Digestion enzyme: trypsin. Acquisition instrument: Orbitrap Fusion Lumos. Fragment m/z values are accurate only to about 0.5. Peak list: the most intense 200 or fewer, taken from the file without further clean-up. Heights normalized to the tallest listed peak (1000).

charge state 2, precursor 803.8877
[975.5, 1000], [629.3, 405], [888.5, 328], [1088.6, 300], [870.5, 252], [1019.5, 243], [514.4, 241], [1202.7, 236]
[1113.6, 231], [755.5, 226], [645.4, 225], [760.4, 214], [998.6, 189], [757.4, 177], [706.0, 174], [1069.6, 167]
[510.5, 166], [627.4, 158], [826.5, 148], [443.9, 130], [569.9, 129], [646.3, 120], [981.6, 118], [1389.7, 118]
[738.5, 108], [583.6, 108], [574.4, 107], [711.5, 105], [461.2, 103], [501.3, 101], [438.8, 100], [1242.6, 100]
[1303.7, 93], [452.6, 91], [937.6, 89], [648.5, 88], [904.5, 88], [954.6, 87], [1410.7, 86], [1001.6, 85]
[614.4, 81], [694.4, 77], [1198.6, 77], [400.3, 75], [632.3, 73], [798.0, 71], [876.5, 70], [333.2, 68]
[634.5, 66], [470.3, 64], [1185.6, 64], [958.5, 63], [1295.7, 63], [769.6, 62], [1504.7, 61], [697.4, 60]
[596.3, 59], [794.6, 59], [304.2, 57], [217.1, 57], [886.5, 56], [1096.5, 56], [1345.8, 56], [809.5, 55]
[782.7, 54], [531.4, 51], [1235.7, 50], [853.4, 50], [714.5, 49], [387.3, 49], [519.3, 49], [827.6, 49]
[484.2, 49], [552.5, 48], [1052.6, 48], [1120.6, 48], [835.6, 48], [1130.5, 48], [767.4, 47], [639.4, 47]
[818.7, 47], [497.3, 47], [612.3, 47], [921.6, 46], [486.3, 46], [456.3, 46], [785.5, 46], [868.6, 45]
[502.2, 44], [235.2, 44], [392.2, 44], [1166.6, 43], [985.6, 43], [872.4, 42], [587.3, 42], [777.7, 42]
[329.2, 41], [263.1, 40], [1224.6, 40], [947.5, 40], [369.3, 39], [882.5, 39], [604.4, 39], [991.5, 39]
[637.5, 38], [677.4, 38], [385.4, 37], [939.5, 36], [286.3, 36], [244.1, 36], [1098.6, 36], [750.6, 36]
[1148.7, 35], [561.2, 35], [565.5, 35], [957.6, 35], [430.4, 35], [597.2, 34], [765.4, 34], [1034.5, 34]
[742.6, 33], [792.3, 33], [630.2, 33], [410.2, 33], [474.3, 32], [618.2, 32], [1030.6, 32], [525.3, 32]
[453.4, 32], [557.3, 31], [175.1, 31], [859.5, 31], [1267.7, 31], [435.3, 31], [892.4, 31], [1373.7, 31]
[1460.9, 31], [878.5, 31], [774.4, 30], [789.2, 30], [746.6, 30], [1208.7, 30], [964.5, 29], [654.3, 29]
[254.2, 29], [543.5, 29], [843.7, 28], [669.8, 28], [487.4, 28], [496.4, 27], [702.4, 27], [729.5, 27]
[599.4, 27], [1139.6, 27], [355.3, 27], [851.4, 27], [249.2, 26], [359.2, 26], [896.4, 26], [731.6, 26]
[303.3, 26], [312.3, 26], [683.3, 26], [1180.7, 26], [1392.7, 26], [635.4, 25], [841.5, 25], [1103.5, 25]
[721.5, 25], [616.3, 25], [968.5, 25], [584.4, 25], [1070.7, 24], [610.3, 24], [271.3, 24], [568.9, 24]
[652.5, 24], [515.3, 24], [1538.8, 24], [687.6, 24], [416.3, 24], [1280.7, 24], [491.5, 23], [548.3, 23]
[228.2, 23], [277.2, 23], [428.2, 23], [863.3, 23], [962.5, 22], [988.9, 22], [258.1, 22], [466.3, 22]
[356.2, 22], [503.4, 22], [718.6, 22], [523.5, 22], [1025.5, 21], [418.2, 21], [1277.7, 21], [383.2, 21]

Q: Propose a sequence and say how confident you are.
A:
1. TDSTNLSQDAIQSAR - high

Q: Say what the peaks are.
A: {"175.1": "y1", "217.1": "b2", "228.2": "y2-H2O", "304.2": "b3", "333.2": "y3", "461.2": "y4", "501.3": "b5-H2O", "519.3": "b5", "557.3": "y5-NH3", "574.4": "y5", "604.4": "a6", "614.4": "b6-H2O", "627.4": "y6-H2O", "632.3": "b6", "645.4": "y6", "646.3": "y6 isotope", "760.4": "y7", "870.5": "y8-H2O", "888.5": "y8", "958.5": "y9-NH3", "962.5": "b9", "975.5": "y9", "1088.6": "y10", "1185.6": "y11-NH3", "1202.7": "y11", "1303.7": "y12", "1373.7": "y13-NH3"}

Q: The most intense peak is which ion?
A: The peak at m/z 975.5 belongs to y9, i.e. the last 9 residues (SQDAIQSAR), charge 1+.